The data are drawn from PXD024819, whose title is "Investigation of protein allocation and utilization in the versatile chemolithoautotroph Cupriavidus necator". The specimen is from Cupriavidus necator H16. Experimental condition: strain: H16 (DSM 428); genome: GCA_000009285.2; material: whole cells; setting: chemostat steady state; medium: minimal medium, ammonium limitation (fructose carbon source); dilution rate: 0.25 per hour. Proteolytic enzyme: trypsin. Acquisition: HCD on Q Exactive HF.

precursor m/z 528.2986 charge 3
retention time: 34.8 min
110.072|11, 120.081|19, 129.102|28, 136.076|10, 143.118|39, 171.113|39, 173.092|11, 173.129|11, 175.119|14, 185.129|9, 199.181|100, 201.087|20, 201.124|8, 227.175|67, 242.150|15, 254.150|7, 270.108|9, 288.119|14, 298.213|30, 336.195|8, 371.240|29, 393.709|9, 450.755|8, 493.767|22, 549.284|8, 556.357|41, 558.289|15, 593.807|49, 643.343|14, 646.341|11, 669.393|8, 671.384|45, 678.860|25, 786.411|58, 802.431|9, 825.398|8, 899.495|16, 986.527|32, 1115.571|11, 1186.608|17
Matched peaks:
175.119: y1
371.240: y3
556.357: y5
671.384: y6
336.195: y6++
786.411: y7
393.709: y7++
899.495: y8
986.527: y9
493.767: y9++
1115.571: y10
558.289: y10++
1186.608: y11
593.807: y11++
643.343: y12++
678.860: y13++
227.175: b2
298.213: b3
549.284: y10-H2O++
199.181: a2
143.118: int AV-CO
171.113: int AV
173.092: int AE-CO
173.129: int SI-CO
185.129: int LA
201.087: int AE
201.124: int SI
242.150: int AVA
270.108: int AES-H2O
288.119: int AES
Match: LLAVAESIDN[+0.9840]GKPVR (confidence 99%)
Molecular formula: C69H119N19O23
Calculated mass: 1581.8726 Da
Error: +0.9 ppm
Intensity explained: 87%
Source protein: Acetaldehyde dehydrogenase 2 (acoD, P46368)
Organism: Cupriavidus necator
Residues whose order the peaks leave open: G11-K12, P13-V14